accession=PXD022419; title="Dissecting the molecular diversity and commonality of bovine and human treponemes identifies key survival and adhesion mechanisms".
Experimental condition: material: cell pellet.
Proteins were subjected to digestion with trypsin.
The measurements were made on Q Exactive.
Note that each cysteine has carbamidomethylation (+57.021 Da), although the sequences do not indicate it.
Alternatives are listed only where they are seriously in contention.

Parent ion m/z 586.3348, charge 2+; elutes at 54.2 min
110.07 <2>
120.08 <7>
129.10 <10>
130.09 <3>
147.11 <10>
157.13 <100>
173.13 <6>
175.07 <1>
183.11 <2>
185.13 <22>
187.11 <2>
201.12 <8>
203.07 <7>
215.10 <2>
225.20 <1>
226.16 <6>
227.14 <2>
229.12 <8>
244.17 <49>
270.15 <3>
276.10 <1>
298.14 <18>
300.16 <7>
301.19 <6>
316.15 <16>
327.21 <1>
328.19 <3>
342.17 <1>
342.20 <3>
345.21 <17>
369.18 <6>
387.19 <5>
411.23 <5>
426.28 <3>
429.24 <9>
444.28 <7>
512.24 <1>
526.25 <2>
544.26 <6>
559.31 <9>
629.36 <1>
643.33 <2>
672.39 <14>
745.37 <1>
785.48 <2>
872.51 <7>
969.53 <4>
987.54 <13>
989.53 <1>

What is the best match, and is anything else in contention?
#1 AIDSILDVTPK (high)

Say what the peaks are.
* 129.10 = y1-H2O
* 130.09 = y1-NH3
* 147.11 = y1
* 157.13 = a2
* 173.13 = int(SI-CO)
* 175.07 = int(DS-CO)
* 183.11 = int(SI-H2O)
* 185.13 = b2
* 187.11 = int(DV-CO)
* 201.12 = int(SI)
* 203.07 = int(DS)
* 215.10 = int(DV)
* 226.16 = y2-H2O
* 227.14 = y2-NH3
* 229.12 = int(ID)
* 244.17 = y2
* 298.14 = int(IDS-H2O)
* 300.16 = b3
* 316.15 = int(IDS)
* 327.21 = y3-H2O
* 328.19 = y3-NH3
* 342.20 = int(ILD)
* 345.21 = y3
* 369.18 = b4-H2O
* 387.19 = b4
* 426.28 = y4-H2O
* 429.24 = int(IDSI)
* 444.28 = y4
* 559.31 = y5
* 672.39 = y6
* 785.48 = y7
* 872.51 = y8
* 969.53 = y9-H2O
* 987.54 = y9

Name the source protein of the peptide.
BMP family ABC transporter substrate-binding protein (FUT82_12460, A0AAE6M7N3, Treponema phagedenis), residues 363 to 373.

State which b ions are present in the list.
b2, b3 and b4.

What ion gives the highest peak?
The peak at m/z 157.13 is assigned to a2, which represents the first 2 residues (AI), charge 1+, minus CO.

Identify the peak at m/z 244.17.
The signal at m/z 244.17 is annotated y2: the last 2 residues (PK), charge 1+.